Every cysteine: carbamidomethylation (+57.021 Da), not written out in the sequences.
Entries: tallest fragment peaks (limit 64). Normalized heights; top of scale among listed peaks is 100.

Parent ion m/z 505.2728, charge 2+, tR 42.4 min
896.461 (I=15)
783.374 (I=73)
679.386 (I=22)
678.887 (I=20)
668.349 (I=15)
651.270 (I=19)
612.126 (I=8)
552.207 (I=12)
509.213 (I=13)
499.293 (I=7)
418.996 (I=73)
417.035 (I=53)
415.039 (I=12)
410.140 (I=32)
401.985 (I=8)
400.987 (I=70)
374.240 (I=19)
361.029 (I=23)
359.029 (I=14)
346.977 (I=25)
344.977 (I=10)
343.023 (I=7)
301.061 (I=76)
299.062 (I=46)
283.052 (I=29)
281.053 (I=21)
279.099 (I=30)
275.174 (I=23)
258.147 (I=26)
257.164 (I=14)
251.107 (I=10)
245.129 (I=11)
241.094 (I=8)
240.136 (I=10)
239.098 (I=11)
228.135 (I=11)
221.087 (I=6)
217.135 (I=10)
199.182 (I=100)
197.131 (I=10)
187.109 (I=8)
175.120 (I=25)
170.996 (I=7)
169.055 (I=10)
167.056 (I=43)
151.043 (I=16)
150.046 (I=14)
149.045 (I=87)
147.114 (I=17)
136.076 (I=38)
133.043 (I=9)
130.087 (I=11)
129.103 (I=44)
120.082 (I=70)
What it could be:
1. LIDYMVQK [secure, 99%]
Formula: C46H76N10O13S
Calculated monoisotopic mass: 1008.5314 Da
Precursor error: -0.4 ppm
Backbone bonds with an ion: 6 of 7
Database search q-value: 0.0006
Precursor neutral mass: 1008.531 Da
Order not shown by the fragments: Y4-M5
Identified fragments: 129.103 -> y1-H2O, 130.087 -> y1-NH3, 136.076 -> imm(Y), 147.114 -> y1, 199.182 -> a2, 257.164 -> y2-H2O, 258.147 -> y2-NH3, 275.174 -> y2, 374.240 -> y3, 410.140 -> internal DYM, 509.213 -> internal DYMV, 668.349 -> y5, 783.374 -> y6, 896.461 -> y7

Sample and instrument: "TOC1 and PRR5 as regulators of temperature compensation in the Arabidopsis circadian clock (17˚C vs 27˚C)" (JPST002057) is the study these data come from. Source organism: Arabidopsis thaliana. Digestion was done with trypsin. Instrument: Orbitrap Exploris 480 (fragmentation by HCD).